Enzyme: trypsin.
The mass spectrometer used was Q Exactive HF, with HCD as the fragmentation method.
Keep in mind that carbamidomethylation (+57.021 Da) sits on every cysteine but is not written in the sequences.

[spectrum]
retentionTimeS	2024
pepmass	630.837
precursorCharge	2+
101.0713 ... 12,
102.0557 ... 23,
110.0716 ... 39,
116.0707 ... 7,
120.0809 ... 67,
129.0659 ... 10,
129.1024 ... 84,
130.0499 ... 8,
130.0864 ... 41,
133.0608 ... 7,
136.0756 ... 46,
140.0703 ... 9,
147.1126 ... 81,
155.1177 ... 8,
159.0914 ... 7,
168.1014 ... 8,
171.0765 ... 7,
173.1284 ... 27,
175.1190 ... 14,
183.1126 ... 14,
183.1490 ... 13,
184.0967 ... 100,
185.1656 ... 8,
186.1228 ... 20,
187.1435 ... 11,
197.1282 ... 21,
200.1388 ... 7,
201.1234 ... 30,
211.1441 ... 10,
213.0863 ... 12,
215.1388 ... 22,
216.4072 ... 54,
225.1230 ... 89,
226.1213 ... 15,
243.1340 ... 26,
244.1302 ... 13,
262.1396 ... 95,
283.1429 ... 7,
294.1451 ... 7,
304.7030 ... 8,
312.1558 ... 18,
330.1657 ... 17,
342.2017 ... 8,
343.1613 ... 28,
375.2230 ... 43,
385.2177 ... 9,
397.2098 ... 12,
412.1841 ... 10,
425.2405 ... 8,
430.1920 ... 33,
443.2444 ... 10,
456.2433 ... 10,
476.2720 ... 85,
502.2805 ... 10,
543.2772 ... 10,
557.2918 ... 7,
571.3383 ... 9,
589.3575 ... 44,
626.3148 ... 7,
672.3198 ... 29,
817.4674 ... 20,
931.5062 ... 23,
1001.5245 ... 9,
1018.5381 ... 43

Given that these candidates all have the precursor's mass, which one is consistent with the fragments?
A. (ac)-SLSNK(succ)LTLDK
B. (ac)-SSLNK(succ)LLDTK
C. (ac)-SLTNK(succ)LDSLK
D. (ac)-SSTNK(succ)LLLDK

Result: A, (ac)-SLSNK(succ)LTLDK. Matched b and y ions: 12 for A, 8 for B, 4 for C and 4 for D.

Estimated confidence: almost certain
Ions assigned: {"y1 +K": 147.1126, "y2 +D": 262.1396, "y3 +L": 375.2230, "y4 +T": 476.2720, "y5 +L": 589.3575, "y6 +K(succ)": 817.4674, "y7 +N": 931.5062, "y8 +S": 1018.5381, "b1 +(ac)-S": 130.0499, "b2 +L": 243.1340, "b3 +S": 330.1657, "b5 +NK(succ)": 672.3198, "y1-18": 129.1024, "y1-17": 130.0864, "y2-18": 244.1302, "b2-18": 225.1230, "b3-18": 312.1558, "a1": 102.0557, "a2": 215.1388, "internal-LS-28": 173.1284, "internal-LS-18": 183.1126, "internal-LS": 201.1234, "internal-K(succ)L": 342.2017, "internal-NK(succ)": 343.1613, "internal-SNK(succ)-18": 412.1841, "internal-SNK(succ)": 430.1920, "internal-NK(succ)L": 456.2433, "internal-LSNK(succ)": 543.2772, "internal-NK(succ)LT": 557.2918}